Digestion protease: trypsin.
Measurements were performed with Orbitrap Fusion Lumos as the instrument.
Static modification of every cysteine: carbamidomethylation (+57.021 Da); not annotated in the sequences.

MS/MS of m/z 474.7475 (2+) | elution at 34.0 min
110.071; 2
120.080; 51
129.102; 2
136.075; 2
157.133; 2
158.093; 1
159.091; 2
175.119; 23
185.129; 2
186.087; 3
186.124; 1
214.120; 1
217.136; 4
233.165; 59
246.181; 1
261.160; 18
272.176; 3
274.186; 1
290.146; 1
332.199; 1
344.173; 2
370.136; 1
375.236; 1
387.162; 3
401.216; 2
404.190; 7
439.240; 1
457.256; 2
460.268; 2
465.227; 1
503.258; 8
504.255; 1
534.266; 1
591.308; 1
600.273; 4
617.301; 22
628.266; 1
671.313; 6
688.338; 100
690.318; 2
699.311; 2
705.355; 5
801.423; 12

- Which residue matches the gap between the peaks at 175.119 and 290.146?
  The observed gap, 115.027, agrees with the residue mass of aspartate (D), 115.027.

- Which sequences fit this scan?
  * FLANVNDR (confidence 99%)

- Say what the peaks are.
  imm. F (120.080) | int LA-CO (157.133) | y1-NH3 (158.093) | y1 (175.119) | int LA (185.129) | int AN (186.087) | int NV-CO (186.124) | int NV (214.120) | a2 (233.165) | b2 (261.160) | y2 (290.146) | b3 (332.199) | y3-NH3 (387.162) | y7++ (401.216) | y3 (404.190) | y4 (503.258) | y5-NH3 (600.273) | y5 (617.301) | y6-NH3 (671.313) | y6 (688.338) | y7 (801.423)

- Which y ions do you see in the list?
  y1, y2, y3, y4, y5, y6 and y7.

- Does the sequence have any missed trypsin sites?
  No missed cleavages.

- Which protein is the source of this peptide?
  High affinity cationic amino acid transporter 1 (SLC7A1, P30825), residues 374 to 381.

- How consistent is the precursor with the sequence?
  -2.1 ppm, based on a calculated m/z of 474.7485.